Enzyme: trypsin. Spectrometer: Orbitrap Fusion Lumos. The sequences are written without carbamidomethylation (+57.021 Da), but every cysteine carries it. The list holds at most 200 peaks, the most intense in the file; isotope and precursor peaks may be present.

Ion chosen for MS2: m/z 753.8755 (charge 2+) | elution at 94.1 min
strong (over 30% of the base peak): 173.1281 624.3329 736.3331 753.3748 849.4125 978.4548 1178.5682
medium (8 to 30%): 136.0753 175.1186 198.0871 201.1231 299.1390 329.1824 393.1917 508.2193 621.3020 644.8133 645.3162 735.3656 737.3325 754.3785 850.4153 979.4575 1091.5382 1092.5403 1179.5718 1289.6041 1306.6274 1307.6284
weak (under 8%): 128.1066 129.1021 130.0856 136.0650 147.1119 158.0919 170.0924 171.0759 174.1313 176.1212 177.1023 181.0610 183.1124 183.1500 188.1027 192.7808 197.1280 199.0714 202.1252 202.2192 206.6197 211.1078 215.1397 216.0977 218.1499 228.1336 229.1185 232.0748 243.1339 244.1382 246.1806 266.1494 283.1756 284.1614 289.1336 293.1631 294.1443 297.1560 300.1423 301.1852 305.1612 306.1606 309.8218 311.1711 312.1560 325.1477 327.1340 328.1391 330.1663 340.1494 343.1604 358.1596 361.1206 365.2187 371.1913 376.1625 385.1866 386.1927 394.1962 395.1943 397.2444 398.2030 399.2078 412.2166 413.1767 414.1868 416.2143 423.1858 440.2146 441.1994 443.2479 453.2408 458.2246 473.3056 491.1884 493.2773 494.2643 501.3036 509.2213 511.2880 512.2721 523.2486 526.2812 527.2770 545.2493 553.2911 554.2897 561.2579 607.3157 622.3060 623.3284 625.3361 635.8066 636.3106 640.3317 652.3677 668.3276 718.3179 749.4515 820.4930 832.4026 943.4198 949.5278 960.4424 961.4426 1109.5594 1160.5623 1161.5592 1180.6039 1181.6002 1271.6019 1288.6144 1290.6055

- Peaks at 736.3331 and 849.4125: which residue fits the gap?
  The observed gap, 113.0794, agrees with the residue mass of leucine or isoleucine (L/I), 113.0841.

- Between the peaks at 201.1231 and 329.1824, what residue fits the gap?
  The gap equals 128.0593 and corresponds to glutamine (Q), which has a residue mass of 128.0586.

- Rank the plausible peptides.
  TVQSLEIDLDSMR
P(correct): 99%
Also possible: none close

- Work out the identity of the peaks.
  175.1186 (y1), 306.1606 (y2), 393.1917 (y3), 508.2193 (y4), 621.3020 (y5), 736.3331 (y6), 849.4125 (y7), 978.4548 (y8), 1091.5382 (y9), 1178.5682 (y10), 1306.6274 (y11), 201.1231 (b2), 329.1824 (b3), 416.2143 (b4), 158.0919 (y1-NH3), 289.1336 (y2-NH3), 376.1625 (y3-NH3), 491.1884 (y4-NH3), 718.3179 (y6-H2O), 960.4424 (y8-H2O), 1160.5623 (y10-H2O), 1288.6144 (y11-H2O), 1289.6041 (y11-NH3), 644.8133 (y11-H2O++), 183.1124 (b2-H2O), 311.1711 (b3-H2O), 312.1560 (b3-NH3), 398.2030 (b4-H2O), 511.2880 (b5-H2O), 512.2721 (b5-NH3), 640.3317 (b6-H2O), 173.1281 (a2), 301.1852 (a3), 188.1027 (internal QS-CO), 198.0871 (internal QS-H2O), 215.1397 (internal LE-CO), 216.0977 (internal QS), 228.1336 (internal VQ), 229.1185 (internal ID), 243.1339 (internal LE), 330.1663 (internal SLE), 340.1494 (internal EID-H2O), 358.1596 (internal EID), 443.2479 (internal SLEI), 458.2246 (internal QSLE), 174.1313 (a2 isotope), 176.1212 (y1 isotope), 202.1252 (b2 isotope), 244.1382 (internal LE isotope), 394.1962 (y3 isotope), 399.2078 (b4-H2O isotope), 509.2213 (y4 isotope), 622.3060 (y5 isotope), 645.3162 (y11-H2O++ isotope), 737.3325 (y6 isotope), 850.4153 (y7 isotope), 961.4426 (y8-H2O isotope), 979.4575 (y8 isotope), 1092.5403 (y9 isotope), 1161.5592 (y10-H2O isotope), 1179.5718 (y10 isotope), 1290.6055 (y11-NH3 isotope), 1307.6284 (y11 isotope)

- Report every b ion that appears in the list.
  b2, b3 and b4.